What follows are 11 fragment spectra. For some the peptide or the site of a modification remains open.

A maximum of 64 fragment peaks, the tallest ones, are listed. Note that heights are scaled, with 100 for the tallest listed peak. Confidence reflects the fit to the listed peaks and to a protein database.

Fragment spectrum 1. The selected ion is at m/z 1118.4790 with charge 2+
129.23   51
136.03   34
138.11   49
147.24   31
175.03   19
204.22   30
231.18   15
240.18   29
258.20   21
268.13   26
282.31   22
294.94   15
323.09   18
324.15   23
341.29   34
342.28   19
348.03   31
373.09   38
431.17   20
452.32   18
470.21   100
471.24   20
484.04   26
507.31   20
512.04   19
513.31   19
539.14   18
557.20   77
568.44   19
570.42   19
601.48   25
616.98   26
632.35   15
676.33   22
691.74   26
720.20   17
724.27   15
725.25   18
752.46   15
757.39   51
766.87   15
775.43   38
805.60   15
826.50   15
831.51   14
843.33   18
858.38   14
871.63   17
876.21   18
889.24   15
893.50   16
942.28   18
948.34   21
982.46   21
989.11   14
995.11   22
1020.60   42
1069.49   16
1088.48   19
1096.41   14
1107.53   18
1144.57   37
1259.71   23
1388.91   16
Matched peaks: y1 +K 147.24, y3 +PE 373.09, y4 +P 470.21, y5 +S 557.20, y7 +AE 757.39, y11 1259.71, b2 +EK 258.20, b6 720.20, y1-H2O 129.23, y4-H2O 452.32, b2-H2O 240.18, b3-H3PO4 341.29, b9-H2O 1088.48, b7-NH3 or b14-H2O 2+ 831.51, precursor-H3PO4 2+ 1069.49, y4 isotope 471.24
Peptide call: EKT[Phospho]PSPKEEDEEAESPPEK
Confidence in the match: likely, 70%
Next best: EKTPS[Phospho]PKEEDEEAESPPEK, long shot, 30%

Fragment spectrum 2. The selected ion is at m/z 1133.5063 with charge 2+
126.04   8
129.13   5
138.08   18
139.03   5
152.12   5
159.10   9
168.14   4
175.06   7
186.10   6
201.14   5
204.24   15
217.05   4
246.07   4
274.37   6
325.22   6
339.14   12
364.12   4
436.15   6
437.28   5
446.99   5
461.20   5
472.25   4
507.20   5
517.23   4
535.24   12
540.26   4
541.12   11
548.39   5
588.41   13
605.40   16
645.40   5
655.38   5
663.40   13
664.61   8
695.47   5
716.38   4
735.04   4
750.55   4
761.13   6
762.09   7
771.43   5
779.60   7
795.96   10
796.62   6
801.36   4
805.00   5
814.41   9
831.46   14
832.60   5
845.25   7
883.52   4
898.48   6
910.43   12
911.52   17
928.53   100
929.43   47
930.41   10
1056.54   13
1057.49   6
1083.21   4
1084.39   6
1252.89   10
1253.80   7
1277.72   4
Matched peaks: no ion series assigned
Peptide call: unidentified

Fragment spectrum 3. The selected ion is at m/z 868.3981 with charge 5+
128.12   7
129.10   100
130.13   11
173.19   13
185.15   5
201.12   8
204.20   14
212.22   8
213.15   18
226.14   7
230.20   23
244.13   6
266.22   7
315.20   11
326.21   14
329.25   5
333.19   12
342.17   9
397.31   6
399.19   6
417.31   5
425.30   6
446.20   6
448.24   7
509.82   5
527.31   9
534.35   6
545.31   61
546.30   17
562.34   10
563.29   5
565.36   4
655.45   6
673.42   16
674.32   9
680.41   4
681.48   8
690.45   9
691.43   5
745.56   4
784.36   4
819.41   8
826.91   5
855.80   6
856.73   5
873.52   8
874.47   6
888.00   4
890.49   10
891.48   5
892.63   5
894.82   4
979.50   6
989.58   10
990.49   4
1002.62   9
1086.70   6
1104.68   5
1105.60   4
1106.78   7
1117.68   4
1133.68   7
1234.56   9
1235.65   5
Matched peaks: no ion series assigned
Peptide call: no peptide assigned

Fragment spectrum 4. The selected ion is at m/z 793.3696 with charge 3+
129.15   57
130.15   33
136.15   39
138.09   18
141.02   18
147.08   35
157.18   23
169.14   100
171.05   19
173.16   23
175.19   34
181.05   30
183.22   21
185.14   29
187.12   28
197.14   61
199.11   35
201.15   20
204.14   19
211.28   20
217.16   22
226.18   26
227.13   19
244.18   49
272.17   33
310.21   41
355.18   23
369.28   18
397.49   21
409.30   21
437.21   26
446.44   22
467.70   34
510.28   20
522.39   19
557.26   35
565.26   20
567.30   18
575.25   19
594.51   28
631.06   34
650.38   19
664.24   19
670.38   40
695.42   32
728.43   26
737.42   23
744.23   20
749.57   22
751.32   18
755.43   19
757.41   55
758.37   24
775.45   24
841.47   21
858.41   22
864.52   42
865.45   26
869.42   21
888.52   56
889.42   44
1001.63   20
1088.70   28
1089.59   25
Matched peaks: no ion series assigned
Peptide call: unknown

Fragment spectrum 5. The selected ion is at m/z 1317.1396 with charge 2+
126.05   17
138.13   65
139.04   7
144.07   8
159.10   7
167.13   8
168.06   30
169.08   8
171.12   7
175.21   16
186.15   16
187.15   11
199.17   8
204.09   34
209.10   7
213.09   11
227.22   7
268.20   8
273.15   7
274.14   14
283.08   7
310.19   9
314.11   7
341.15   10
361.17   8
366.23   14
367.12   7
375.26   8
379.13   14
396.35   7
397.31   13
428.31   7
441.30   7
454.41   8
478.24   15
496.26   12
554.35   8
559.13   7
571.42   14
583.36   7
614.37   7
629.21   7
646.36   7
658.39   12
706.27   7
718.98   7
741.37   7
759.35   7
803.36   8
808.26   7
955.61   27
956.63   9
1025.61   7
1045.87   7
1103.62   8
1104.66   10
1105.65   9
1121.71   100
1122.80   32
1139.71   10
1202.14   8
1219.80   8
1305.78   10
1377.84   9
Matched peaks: no ion series assigned
Peptide call: unknown

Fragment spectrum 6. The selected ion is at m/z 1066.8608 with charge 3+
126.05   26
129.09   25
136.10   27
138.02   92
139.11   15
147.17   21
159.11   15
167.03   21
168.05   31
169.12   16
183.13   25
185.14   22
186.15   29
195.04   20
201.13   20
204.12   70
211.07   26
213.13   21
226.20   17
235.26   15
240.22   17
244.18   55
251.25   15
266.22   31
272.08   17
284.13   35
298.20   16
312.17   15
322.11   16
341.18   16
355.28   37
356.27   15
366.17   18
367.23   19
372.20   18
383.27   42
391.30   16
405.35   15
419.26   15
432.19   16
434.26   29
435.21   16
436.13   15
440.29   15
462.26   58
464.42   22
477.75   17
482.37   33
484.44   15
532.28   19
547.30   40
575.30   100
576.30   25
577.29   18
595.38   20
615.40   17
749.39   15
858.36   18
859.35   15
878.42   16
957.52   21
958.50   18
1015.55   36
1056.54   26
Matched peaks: no ion series assigned
Peptide call: unknown

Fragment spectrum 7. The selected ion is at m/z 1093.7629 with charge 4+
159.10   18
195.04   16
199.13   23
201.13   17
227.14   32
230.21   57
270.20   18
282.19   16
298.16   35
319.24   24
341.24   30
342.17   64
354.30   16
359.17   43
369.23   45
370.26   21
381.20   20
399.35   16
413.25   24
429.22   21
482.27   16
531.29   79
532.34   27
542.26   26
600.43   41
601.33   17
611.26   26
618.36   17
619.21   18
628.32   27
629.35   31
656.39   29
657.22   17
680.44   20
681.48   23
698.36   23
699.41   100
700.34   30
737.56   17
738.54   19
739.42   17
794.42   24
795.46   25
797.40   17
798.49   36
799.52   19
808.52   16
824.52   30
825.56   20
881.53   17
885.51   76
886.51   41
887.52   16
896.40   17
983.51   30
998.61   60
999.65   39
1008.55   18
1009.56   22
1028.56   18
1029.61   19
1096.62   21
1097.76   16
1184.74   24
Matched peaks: no ion series assigned
Peptide call: not identified

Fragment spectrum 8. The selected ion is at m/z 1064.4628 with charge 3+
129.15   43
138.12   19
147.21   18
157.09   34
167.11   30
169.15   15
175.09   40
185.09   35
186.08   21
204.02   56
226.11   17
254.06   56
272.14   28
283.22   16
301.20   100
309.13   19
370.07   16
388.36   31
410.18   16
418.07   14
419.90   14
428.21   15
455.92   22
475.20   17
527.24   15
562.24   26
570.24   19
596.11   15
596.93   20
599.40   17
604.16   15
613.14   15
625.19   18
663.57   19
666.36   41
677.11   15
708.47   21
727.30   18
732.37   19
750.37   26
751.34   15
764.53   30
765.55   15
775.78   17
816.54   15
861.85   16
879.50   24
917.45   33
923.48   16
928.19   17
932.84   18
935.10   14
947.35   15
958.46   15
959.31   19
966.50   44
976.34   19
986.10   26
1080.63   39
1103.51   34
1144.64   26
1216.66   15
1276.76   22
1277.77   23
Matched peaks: y1 +K 147.21, y2 +G 204.02, y3 +P 301.20, y4 +S 388.36, y5 +S 475.20, y6 +S 562.24, y7 +T 663.57, y8 +S 750.37, y9 +E 879.50, y11 +SN 1080.63, y13 +PV 1276.76, y18 2+ 923.48, b2 +SS 175.09, y1-H2O 129.15, y3-H2O 283.22, y8-H2O 732.37, b2-H2O 157.09, b5-H2O 428.21, y8 isotope 751.34
Peptide call: SSSPSSPAAVNHHSSSDIS[Phospho]PVSNESTSSSPGK
Confidence in the match: long shot, 25%
Next best: SSS[Phospho]PSSPAAVNHHSSSDISPVSNESTSSSPGK, long shot, 25%; SSSPSS[Phospho]PAAVNHHSSSDISPVSNESTSSSPGK, long shot, 15%; SSSPS[Phospho]SPAAVNHHSSSDISPVSNESTSSSPGK, long shot, 10%

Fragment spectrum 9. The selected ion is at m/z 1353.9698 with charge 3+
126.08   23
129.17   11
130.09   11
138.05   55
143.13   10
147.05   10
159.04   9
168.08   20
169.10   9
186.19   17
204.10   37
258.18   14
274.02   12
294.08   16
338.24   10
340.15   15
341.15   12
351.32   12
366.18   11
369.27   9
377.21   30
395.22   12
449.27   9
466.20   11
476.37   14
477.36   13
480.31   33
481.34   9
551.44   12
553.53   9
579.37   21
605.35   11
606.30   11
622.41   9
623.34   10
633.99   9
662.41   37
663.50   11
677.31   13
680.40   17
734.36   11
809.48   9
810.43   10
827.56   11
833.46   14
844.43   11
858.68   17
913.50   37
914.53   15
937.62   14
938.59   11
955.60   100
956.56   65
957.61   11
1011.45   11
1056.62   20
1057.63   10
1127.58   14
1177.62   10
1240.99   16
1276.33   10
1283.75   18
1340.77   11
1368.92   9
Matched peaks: no ion series assigned
Peptide call: no confident match

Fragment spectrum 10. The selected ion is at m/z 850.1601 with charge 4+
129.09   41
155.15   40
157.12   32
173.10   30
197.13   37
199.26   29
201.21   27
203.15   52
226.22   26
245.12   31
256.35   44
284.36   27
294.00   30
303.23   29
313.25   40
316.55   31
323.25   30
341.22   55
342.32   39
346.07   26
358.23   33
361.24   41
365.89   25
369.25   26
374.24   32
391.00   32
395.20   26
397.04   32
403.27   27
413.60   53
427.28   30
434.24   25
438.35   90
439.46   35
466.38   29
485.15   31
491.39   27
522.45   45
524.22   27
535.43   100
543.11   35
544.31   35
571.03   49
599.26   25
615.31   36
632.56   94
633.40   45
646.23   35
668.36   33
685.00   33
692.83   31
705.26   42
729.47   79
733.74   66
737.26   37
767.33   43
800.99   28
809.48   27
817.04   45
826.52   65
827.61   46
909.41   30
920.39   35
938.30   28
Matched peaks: no ion series assigned
Peptide call: unidentified

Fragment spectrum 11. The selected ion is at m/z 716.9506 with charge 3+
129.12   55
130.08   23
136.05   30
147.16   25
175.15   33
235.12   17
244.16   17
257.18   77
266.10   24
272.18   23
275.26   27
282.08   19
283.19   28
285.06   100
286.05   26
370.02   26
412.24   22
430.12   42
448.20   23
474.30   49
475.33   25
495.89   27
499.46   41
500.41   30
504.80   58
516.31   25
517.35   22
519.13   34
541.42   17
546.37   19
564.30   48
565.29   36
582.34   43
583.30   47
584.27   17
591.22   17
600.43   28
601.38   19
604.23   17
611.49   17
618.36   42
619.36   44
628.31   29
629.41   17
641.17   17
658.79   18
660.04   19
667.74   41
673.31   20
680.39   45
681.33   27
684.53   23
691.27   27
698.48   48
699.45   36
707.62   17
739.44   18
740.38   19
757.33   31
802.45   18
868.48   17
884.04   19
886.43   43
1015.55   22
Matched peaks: y1 +K 147.16, y2 +K 275.26, y3 +H 412.24, y5 +ES 628.31, y6 +E 757.33, y7 +E 886.43, y8 +E 1015.55, b2 +HF 285.06, b3 +Y 448.20, y1-H2O 129.12, y6-NH3 740.38, y14-H3PO4 2+ 802.45, y15-H3PO4 2+ 884.04, b3-H2O 430.12, b5-H2O 604.23, b6-H2O 691.27, b10-H3PO4 2+ 583.30, y2-H2O or a2 257.18, y4 or y8-H2O 2+ 499.46, precursor-H3PO4 3+ 684.53, immonium Y 136.05
Peptide call: HFYSSSES[Phospho]EEEEESHKK
Confidence in the match: long shot, 30%
Next best: HFYS[Phospho]SSESEEEEESHKK, long shot, 25%; HFYSSS[Phospho]ESEEEEESHKK, long shot, 20%; HFYSS[Phospho]SESEEEEESHKK, long shot, 20%

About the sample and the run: The sample was sourced from Mus musculus. Spectra were acquired on Orbitrap Fusion Lumos. Fragment tolerance: 0.5 m/z.